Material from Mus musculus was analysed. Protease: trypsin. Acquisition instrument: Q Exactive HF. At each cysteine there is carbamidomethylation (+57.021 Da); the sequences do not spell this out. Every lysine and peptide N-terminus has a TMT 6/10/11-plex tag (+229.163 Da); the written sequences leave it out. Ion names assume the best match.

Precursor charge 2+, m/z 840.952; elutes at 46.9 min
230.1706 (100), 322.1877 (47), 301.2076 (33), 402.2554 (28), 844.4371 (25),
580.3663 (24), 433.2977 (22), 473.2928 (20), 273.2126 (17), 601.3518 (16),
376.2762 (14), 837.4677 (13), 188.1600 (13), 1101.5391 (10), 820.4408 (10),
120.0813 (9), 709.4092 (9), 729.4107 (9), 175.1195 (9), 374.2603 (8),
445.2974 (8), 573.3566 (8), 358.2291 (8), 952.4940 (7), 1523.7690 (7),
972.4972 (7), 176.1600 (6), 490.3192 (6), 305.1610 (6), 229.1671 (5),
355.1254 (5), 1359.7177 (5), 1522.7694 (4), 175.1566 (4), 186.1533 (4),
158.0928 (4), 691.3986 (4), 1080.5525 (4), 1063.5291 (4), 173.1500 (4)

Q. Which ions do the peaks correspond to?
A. y1 +K 376.2762 | y2 +G 433.2977 | y3 +F 580.3663 | y4 +E 709.4092 | y5 +Q 837.4677 | y6 +D 952.4940 | y7 +Q 1080.5525 | b1 +A 301.2076 | b2 +T 402.2554 | b3 +A 473.2928 | b4 +Q 601.3518 | b5 +Q 729.4107 | b6 +D 844.4371 | b7 +Q 972.4972 | b8 +E 1101.5391 | y4-H2O 691.3986 | y5-NH3 820.4408 | y7-NH3 1063.5291 | a1 273.2126 | a2 374.2603 | a3 445.2974 | a4 573.3566 | immonium F 120.0813 | whole tag 230.1706

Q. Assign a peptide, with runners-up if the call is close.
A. ATAQQDQEFGK
P(correct): 99%

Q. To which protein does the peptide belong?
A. Tankyrase 1 binding protein 1 (Tnks1bp1, B9EKJ7), residues 936 to 946.